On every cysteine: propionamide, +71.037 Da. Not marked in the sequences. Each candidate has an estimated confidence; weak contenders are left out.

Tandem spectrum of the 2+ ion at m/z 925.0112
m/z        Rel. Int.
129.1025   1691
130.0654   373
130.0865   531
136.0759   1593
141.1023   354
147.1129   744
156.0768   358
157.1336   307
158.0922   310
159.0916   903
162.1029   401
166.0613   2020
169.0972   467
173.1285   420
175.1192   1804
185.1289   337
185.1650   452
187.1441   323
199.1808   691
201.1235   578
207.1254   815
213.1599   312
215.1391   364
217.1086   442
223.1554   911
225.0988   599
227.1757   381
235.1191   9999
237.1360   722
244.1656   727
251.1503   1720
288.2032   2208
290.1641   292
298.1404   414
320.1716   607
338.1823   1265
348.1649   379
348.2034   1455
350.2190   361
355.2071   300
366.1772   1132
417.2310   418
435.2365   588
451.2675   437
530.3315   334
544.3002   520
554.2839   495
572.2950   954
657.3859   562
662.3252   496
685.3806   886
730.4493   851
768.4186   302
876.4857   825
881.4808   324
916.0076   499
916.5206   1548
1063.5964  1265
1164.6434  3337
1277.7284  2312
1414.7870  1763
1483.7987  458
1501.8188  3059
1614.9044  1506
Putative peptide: PHLSHLTFWSLLELR (very strong, 99%)
Mods: none
Elemental formula: C88H133N23O21
Calculated monoisotopic mass: 1848.0046 Da
Precursor mass error: +1.7 ppm
Matched intensity: 76%
Source protein: Band 3 anion transport protein (SLC4A1, P02730)
Taxon: Homo sapiens
Precursor neutral mass: 1848.008 Da
Residues whose order the peaks leave open: S10-L11, L12-E13
Assignments: 158.0922 is y1-NH3; 159.0916 is imm. W; 173.1285 is internal LS-CO; 175.1192 is y1; 187.1441 is internal LT-CO; 199.1808 is internal LL-CO; 201.1235 is internal LS; 207.1254 is a2; 215.1391 is internal LT; 217.1086 is b2-H2O; 223.1554 is internal HL-CO; 225.0988 is internal SH; 227.1757 is internal LL; 235.1191 is b2; 251.1503 is internal HL; 288.2032 is y2; 320.1716 is internal HLS-H2O; 338.1823 is internal HLS; 348.2034 is b3; 435.2365 is b4; 451.2675 is internal LSHL; 530.3315 is y4; 544.3002 is a5; 554.2839 is b5-H2O; 572.2950 is b5; 657.3859 is a6; 685.3806 is b6; 730.4493 is y6; 768.4186 is b7-H2O; 876.4857 is y14^2; 916.0076 is parent-H2O^2; 916.5206 is y7; 1063.5964 is y8; 1164.6434 is y9; 1277.7284 is y10; 1414.7870 is y11; 1483.7987 is y12-H2O; 1501.8188 is y12; 1614.9044 is y13

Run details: The sample derives from Homo sapiens. Digestion: trypsin. The fragmentation method was HCD, and the measurements were made on Q Exactive.